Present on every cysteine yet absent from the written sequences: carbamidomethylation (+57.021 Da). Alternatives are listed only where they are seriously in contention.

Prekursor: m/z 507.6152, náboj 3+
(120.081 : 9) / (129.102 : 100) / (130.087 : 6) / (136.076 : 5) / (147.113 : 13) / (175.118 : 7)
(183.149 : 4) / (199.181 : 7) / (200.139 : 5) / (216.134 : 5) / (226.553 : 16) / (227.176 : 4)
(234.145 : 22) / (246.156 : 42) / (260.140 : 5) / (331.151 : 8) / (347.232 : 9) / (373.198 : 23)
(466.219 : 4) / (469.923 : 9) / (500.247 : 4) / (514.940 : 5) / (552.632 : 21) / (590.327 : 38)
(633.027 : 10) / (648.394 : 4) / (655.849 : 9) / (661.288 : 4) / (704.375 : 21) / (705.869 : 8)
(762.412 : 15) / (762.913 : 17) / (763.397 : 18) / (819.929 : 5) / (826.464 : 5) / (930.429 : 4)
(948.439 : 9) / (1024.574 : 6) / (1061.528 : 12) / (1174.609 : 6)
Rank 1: LPYREDVSTIISK, 99%
Mods: none | Matched intensity: 44% | Bond coverage: 7 of 12 | Taxon: Fervidobacterium pennivorans | Neutral mass: 1519.824 Da | Stretches of unproven order: Y3-V7, S8-T9
Annotated peaks:
129.102 y1-H2O
130.087 y1-NH3
136.076 imm(Y)
147.113 y1
183.149 a2
216.134 y2-H2O
234.145 y2
347.232 y3
469.923 y12+++
500.247 internal REDV
648.394 y6
655.849 y11++
704.375 y12++
1061.528 b9
1174.609 b10

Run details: In terms of species, the sample is from Fervidobacterium pennivorans DSM 9078. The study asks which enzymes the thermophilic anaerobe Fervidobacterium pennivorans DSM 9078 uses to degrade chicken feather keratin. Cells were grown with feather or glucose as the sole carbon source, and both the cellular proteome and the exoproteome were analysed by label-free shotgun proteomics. Sample conditions: strain: DSM 9078; genome: CP003260. The digest was prepared with trypsin. The mass spectrometer was Orbitrap Exploris 480.